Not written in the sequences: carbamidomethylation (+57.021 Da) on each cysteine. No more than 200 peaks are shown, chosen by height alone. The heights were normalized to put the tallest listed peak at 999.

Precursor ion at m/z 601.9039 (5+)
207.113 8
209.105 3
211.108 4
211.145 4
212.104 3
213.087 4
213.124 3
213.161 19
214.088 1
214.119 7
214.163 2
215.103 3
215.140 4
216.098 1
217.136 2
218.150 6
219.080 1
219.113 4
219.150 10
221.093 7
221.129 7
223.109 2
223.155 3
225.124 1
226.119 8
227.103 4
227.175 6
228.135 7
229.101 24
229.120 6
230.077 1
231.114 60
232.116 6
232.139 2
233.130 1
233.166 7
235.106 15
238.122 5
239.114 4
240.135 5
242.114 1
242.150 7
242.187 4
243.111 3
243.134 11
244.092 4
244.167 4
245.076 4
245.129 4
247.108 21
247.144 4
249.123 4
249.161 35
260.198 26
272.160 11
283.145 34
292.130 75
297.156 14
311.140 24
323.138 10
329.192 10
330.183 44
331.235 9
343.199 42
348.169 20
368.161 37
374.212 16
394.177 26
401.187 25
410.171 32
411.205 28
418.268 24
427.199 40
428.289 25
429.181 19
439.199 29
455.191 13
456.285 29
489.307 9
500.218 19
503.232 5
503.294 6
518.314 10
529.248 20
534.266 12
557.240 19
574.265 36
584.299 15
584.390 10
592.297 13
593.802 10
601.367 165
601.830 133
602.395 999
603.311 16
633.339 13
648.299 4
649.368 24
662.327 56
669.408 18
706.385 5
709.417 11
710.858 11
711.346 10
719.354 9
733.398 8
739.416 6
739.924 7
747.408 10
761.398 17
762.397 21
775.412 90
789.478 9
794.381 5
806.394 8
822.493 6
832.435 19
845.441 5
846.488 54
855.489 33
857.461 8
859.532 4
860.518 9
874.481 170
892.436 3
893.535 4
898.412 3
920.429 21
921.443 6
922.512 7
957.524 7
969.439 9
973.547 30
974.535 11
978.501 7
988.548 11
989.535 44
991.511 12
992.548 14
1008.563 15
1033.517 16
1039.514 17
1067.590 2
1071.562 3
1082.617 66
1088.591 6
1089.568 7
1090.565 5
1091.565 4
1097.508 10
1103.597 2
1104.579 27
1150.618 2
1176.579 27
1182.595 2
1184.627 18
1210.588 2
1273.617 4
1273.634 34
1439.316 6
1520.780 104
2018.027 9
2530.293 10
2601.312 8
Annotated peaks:
y2 218.15
y9 1039.51
y10 1176.58
y11 1273.63
y12++ 710.86
y19 2018.03
y23 2530.29
y24 2601.31
a2 249.16
Shortlist:
1. YLGAAFDIHGGGVDLVFPHHENEIAQAK	90%
Elemental formula: C137H201N37O40
Share of listed intensity explained: 4%
Bonds covered: 8 of 27
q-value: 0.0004
Taxon: Streptomyces rimosus
Order not shown by the fragments: Y1-A4, F6-H9, G10-V16, H20-Q26, A27-K28

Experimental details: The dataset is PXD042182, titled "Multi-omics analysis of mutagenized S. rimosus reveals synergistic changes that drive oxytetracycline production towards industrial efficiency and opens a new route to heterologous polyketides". Sample: Streptomyces rimosus subsp. rimosus. Recorded for this sample: material: cells. Digestion protease: trypsin. Mass spectrometer used: Q Exactive HF. Processing: isotope clusters collapsed and converted to charge 1; other peaks left as measured.